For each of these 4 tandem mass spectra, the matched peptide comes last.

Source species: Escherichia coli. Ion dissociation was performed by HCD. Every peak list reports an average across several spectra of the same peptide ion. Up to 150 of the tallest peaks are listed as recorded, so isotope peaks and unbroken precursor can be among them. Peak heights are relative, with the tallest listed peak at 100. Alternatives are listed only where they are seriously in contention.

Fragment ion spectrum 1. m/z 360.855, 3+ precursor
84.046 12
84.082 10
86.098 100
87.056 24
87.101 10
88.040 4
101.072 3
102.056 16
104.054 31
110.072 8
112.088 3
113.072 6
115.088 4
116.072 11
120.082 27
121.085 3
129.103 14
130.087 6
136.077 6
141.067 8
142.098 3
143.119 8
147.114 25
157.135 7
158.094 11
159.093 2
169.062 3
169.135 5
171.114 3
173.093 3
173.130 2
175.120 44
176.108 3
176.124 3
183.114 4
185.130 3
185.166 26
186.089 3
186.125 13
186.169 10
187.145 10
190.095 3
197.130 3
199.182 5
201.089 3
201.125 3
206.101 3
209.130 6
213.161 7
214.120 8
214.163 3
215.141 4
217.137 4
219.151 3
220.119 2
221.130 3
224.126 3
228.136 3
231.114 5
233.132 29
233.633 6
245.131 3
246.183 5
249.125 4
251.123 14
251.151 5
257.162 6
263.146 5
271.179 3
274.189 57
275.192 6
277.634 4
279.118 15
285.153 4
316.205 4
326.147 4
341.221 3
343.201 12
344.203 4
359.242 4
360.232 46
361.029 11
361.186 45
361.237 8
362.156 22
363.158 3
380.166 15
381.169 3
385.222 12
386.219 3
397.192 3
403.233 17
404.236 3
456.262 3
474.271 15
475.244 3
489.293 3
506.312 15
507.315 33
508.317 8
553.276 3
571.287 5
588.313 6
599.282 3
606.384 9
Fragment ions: y(1) (175.120); y(2) (274.189); y(3) (403.233); y(4) (474.271); y(5) (588.313); b(2) (279.118); b(3) (380.166); y(1)-NH3 (158.094); y(2)-NH3 (257.162); y(3)-H2O (385.222); y(4)-H2O (456.262); y(5)-NH3 (571.287); a(2) (251.123); int AE-CO (173.093); int NA (186.089); int TI-CO (187.145); int TI-H2O (197.130); int AE (201.089); int TI (215.141); int FT-CO (221.130); int IN (228.136); int FT-H2O (231.114); int FT (249.125); immonium E-H2O (84.046); immonium L/I (86.098); immonium N (87.056); immonium E (102.056); immonium M (104.054); immonium R-NH3 (112.088); immonium F (120.082); immonium L/I M+1 (87.101); immonium F M+1 (121.085); y(1) M+1 (176.124); y(2) M+1 (275.192); b(3) M+1 (381.169); y(3)-H2O M+1 (386.219); y(3) M+1 (404.236)
Proposed peptide: MFTINAEVR
Estimated confidence: 0.99
Share of listed intensity explained: 47%

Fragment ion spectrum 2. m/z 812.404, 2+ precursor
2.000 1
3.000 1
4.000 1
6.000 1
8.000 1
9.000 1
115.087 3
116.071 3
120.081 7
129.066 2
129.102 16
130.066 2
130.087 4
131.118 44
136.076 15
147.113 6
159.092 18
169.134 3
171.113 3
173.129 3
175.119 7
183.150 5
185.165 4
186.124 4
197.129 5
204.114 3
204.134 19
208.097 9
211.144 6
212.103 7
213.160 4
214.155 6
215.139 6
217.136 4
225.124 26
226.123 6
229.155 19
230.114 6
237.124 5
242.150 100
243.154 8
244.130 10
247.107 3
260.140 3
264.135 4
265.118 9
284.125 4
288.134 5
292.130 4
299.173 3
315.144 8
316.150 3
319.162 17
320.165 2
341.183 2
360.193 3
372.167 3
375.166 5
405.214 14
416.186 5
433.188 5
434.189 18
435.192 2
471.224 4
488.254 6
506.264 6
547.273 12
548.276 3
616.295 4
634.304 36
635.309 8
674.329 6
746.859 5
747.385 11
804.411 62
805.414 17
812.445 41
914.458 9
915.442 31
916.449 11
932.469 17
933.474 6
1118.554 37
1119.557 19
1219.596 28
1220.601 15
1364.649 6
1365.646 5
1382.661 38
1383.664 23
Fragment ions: y(1) (147.113); y(2) (204.134); y(3) (319.162); y(4) (434.189); y(5) (547.273); y(6) (634.304); y(7) (747.385); y(8) (804.411); y(9) (932.469); y(10) (1118.554); y(11) (1219.596); y(12) (1382.661); b(2) (242.150); b(3) (405.214); b(4) (506.264); y(1)-H2O (129.102); y(1)-NH3 (130.087); y(2)-H2O (186.124); y(6)-H2O (616.295); y(9)-H2O (914.458); y(9)-NH3 (915.442); y(12)-H2O (1364.649); y(13)-H2O++ (746.859); b(2)-NH3 (225.124); b(4)-H2O (488.254); b(5)-H2O (674.329); a(2) (214.155); int GL (171.113); int YT-CO (237.124); int YT-H2O (247.107); int TW-CO (260.140); int QY-CO (264.135); int YT (265.118); int TW (288.134); int QY (292.130); int QGL (299.173); int WQ (315.144); int SLD (316.150); int WQG (372.167); immonium Y (136.076); immonium W (159.092); b(2)-NH3 M+1 (226.123); b(2) M+1 (243.154); y(3) M+1 (320.165); y(4) M+1 (435.192); y(5) M+1 (548.276); y(6) M+1 (635.309); y(8) M+1 (805.414); y(9)-NH3 M+1 (916.449); y(9) M+1 (933.474); y(10) M+1 (1119.557); y(11) M+1 (1220.601); y(12)-H2O M+1 (1365.646); y(12) M+1 (1383.664)
Proposed peptide: LQYTWQGLSLDDGK
Estimated confidence: 0.99
Share of listed intensity explained: 77%

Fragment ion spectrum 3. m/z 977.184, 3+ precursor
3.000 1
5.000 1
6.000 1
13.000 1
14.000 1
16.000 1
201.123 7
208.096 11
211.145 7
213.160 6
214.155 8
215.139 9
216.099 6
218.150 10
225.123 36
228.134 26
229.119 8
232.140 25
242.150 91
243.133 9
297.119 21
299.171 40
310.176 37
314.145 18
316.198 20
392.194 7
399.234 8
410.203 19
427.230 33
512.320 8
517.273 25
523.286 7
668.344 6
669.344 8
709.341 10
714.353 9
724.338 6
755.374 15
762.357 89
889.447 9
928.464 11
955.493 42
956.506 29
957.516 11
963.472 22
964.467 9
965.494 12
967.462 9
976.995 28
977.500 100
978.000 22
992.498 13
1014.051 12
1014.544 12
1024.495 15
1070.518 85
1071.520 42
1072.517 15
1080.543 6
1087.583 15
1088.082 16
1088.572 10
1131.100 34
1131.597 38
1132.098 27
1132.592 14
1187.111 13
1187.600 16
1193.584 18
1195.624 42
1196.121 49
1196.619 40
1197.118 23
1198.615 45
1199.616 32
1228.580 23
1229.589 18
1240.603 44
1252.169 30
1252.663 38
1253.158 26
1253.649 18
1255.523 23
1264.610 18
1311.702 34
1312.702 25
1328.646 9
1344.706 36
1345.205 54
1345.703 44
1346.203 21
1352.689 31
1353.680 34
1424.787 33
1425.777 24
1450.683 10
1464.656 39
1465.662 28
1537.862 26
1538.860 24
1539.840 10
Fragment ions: y(2) (310.176); y(5) (668.344); y(6) (755.374); y(8) (955.493); y(9) (1070.518); y(10) (1198.615); y(11) (1311.702); y(12) (1424.787); y(13) (1537.862); y(17)++ (1014.051); y(18)++ (1087.583); y(19)++ (1131.100); y(21)++ (1252.169); y(23)++ (1344.706); b(2) (242.150); b(3) (299.171); b(4) (427.230); b(21)++ (1195.624); b(2)-NH3 (225.123); b(4)-NH3 (410.203); b(5)-NH3 (523.286); b(21)-NH3++ (1187.111); a(2) (214.155); a(4) (399.234); int TV (201.123); int VI (213.160); int IE-CO (215.139); int SQ (216.099); int IE (243.133); int QGQ (314.145); y(8) M+1 (956.506); y(8) M+2 (957.516); y(17)++ M+1 (1014.544); y(9) M+1 (1071.520); y(9) M+2 (1072.517); y(18)++ M+1 (1088.082); y(18)++ M+2 (1088.572); y(19)++ M+1 (1131.597); y(19)++ M+2 (1132.098); y(19)++ M+3 (1132.592); b(21)-NH3++ M+1 (1187.600); b(21)++ M+1 (1196.121); b(21)++ M+2 (1196.619); b(21)++ M+3 (1197.118); y(10) M+1 (1199.616); y(21)++ M+1 (1252.663); y(21)++ M+2 (1253.158); y(21)++ M+3 (1253.649); y(11) M+1 (1312.702); y(23)++ M+1 (1345.205); y(23)++ M+2 (1345.703); y(23)++ M+3 (1346.203); y(12) M+1 (1425.777); y(13) M+1 (1538.860); y(13) M+2 (1539.840)
Proposed peptide: LQGQIESFDQFVILLKN(+0.98)TVSQMVYK
Estimated confidence: 0.99
Share of listed intensity explained: 63%

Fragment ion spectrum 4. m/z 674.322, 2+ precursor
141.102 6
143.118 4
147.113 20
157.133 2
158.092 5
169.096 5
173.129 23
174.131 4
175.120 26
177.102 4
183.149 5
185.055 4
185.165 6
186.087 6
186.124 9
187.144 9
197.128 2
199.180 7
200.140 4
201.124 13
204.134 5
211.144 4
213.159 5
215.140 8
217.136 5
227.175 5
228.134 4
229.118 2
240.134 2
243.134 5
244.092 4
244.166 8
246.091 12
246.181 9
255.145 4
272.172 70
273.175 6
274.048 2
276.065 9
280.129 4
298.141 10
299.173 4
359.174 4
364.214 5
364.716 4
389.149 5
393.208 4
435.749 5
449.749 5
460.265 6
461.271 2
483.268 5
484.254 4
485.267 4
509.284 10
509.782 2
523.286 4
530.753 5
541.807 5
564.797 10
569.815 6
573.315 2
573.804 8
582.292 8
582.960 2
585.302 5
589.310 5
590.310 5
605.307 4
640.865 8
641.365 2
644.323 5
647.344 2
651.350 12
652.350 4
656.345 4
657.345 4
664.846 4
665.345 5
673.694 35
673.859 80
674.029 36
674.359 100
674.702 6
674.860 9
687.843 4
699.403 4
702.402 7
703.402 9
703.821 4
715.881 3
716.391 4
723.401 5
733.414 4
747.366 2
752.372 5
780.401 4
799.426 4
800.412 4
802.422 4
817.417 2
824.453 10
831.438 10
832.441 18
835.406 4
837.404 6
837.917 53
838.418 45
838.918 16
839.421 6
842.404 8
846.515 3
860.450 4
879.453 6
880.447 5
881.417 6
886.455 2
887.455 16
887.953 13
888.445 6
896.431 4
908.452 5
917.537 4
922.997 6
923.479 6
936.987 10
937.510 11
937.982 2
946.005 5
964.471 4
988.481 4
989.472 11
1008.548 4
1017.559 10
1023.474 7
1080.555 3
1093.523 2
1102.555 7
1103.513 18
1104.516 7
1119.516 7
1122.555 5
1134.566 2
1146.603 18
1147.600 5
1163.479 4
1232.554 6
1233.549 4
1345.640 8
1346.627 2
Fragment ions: y(1) (175.120); y(4) (484.254); y(5) (585.302); y(7) (842.404); y(8) (989.472); y(9) (1102.555); b(2) (246.091); b(3) (359.174); y(1)-NH3 (158.092)
Proposed peptide: MNIFEQTPPN(+0.98)R
Estimated confidence: 0.90
Share of listed intensity explained: 6%